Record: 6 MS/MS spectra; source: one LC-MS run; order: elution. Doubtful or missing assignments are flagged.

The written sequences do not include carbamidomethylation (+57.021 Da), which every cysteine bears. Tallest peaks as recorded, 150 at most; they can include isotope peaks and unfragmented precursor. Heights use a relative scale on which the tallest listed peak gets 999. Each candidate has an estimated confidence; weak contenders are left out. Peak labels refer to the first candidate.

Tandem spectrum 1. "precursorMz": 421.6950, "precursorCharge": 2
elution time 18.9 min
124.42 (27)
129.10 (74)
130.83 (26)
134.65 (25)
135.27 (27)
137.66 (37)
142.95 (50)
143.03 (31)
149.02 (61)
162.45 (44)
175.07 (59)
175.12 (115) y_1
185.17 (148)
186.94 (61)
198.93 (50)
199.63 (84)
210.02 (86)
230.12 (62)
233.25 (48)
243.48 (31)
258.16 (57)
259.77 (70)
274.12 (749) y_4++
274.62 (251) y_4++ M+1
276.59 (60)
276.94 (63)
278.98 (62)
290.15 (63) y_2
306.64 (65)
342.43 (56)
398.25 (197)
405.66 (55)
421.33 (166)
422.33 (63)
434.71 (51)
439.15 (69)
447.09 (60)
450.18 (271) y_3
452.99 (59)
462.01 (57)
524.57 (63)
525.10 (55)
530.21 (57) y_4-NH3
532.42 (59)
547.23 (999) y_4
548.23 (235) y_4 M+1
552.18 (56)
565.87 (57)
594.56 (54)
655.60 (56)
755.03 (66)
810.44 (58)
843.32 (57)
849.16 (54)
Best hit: (pyro)-QAIPCDR [favoured]

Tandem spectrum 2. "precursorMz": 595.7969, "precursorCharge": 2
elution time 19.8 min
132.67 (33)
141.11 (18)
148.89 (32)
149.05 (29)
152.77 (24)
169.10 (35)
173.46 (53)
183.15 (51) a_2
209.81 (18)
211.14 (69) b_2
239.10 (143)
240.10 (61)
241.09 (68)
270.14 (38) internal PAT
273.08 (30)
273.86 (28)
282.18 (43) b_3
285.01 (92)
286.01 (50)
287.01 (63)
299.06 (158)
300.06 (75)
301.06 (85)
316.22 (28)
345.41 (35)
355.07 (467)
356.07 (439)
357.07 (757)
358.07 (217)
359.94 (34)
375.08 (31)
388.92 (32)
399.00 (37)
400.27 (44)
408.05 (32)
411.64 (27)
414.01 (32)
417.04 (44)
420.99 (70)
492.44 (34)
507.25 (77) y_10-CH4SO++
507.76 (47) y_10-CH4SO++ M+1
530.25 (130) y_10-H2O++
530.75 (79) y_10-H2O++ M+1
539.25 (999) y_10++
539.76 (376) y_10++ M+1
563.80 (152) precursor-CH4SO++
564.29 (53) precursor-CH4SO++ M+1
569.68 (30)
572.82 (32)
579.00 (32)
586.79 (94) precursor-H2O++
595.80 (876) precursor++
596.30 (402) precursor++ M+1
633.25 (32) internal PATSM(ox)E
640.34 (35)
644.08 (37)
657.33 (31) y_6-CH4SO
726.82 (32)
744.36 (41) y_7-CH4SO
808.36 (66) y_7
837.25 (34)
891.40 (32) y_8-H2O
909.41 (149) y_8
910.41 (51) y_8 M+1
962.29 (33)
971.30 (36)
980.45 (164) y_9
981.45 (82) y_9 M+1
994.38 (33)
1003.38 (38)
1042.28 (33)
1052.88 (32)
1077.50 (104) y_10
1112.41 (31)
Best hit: IPATSM(ox)EAAQR [uncertain]

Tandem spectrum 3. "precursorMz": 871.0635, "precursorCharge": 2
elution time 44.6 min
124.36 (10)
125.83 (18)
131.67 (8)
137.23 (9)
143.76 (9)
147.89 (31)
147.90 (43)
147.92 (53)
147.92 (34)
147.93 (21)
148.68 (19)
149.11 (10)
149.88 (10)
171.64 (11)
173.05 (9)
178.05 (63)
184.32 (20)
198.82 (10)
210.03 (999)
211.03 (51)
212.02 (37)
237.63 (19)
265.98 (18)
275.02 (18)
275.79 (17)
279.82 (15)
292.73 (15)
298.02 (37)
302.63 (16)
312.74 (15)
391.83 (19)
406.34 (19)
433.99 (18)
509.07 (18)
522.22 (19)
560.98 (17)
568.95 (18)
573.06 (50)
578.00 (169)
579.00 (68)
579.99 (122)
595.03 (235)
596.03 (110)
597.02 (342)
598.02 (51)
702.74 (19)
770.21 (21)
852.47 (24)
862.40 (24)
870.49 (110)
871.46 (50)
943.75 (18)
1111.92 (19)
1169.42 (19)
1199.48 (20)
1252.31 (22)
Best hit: no reliable match

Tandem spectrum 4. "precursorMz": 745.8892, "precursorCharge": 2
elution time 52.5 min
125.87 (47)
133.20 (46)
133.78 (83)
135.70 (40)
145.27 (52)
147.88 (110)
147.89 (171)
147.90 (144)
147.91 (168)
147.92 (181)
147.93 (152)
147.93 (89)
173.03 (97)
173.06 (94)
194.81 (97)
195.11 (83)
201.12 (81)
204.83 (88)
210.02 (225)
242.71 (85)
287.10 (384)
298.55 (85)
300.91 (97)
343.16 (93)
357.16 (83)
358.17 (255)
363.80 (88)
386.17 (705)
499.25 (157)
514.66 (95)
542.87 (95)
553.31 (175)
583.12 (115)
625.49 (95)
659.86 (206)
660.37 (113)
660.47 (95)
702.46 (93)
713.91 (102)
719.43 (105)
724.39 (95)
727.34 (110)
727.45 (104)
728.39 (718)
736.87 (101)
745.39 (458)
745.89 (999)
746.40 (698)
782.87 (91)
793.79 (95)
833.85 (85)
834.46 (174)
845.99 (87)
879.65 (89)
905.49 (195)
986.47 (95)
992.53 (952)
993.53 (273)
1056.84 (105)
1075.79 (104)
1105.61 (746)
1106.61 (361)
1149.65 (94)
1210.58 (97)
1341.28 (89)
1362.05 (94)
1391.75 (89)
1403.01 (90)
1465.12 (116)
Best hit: no confident match

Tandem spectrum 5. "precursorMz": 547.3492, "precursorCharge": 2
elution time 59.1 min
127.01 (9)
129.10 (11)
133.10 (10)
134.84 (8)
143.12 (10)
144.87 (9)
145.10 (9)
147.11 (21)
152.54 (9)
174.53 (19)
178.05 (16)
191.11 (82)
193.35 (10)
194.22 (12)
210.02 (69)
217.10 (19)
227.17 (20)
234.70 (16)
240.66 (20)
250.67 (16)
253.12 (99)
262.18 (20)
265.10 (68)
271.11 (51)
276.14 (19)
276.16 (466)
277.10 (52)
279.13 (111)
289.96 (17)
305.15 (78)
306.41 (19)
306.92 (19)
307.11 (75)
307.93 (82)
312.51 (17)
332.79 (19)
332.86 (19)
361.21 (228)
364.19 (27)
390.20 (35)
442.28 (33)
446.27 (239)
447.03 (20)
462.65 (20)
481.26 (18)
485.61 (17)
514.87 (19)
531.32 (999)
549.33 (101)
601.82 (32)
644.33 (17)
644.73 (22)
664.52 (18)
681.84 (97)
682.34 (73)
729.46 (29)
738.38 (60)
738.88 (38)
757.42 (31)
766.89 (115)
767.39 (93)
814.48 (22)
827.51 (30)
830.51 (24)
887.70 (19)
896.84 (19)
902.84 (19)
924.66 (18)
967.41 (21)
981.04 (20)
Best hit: no reliable match

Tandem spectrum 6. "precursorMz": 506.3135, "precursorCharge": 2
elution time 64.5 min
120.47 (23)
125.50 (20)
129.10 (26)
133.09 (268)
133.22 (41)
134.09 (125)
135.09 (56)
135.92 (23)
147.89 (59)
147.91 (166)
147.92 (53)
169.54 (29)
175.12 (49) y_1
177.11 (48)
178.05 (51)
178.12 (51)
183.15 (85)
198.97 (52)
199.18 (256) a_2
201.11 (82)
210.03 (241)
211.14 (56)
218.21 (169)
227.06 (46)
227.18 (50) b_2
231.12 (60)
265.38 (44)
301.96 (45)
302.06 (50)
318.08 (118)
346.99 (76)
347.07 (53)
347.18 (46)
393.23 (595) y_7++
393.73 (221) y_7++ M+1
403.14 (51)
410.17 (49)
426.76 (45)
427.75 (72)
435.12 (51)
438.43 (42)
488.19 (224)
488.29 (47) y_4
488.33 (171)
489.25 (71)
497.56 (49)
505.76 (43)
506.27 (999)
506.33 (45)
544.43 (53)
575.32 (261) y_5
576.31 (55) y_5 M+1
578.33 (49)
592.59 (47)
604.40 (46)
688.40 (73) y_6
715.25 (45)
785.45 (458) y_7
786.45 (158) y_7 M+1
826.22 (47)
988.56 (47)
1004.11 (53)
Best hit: LLPLSEAIR [probable]

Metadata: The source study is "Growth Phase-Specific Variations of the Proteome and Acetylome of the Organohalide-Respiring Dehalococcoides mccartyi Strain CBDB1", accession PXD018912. The analysed material came from Dehalococcoides mccartyi CBDB1. The study examines how the proteome and the lysine acetylome of the organohalide-respiring bacterium Dehalococcoides mccartyi strain CBDB1 change across growth phases when it grows on 1,2,3-trichlorobenzene. Triplicate cultures were harvested in exponential and stationary phase. A second experiment also covered the inoculum and a control culture without electron acceptor, alongside transcript quantification of reductive dehalogenase genes. Sample details: strain: CBDB1; material: cells; medium: carbonate-buffered synthetic medium with acetate, hydrogen and 1,2,3-trichlorobenzene. Cleaved with trypsin.